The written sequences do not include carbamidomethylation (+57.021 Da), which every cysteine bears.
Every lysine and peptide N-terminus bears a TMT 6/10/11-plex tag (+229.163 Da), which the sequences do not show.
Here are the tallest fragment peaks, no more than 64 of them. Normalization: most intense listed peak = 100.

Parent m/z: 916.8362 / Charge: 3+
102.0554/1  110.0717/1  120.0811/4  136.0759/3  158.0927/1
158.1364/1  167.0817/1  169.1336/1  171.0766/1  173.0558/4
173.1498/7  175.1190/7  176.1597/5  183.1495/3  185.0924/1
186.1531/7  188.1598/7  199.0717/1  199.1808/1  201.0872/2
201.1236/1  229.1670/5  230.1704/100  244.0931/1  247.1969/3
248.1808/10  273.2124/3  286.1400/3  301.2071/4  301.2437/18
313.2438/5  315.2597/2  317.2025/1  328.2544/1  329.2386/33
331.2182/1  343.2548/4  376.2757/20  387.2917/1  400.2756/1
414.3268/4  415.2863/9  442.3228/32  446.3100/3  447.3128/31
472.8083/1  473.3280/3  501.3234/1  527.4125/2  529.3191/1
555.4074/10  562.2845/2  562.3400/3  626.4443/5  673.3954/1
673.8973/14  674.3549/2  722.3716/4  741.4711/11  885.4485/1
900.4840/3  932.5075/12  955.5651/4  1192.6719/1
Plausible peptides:
- VLIADVDCTADGKPLCDAK | confident
Mods: only the fixed ones
Precursor mass error: +2.2 ppm
Intensity explained: 73%
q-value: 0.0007
From protein: Thioredoxin domain-containing protein (EMIHUDRAFT_447219, R1CRD4)
Location: 70-88
Observed mass: 2747.487 Da
Order taken from the database: V6-D7, C8-D11, G12-K13, P14-L15
Identified fragments: 173.0558 -> internal DG | 230.1704 -> intact tag | 244.0931 -> internal ADG | 286.1400 -> internal ADV | 301.2437 -> a1 | 329.2386 -> b1 | 376.2757 -> y1 | 387.2917 -> internal GK-CO | 414.3268 -> a2 | 415.2863 -> internal GK | 442.3228 -> b2 | 447.3128 -> y2 | 527.4125 -> a3 | 555.4074 -> b3 | 562.3400 -> y3 | 626.4443 -> b4 | 673.8973 -> y8++ | 722.3716 -> y4 | 741.4711 -> b5 | 900.4840 -> b13-NH3++ | 932.5075 -> y6 | 955.5651 -> b7

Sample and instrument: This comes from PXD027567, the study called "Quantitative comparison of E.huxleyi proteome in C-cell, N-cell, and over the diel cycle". Sample from Emiliania huxleyi. Cleaved with trypsin. Fragment spectra were generated by HCD and measured on Q Exactive HF.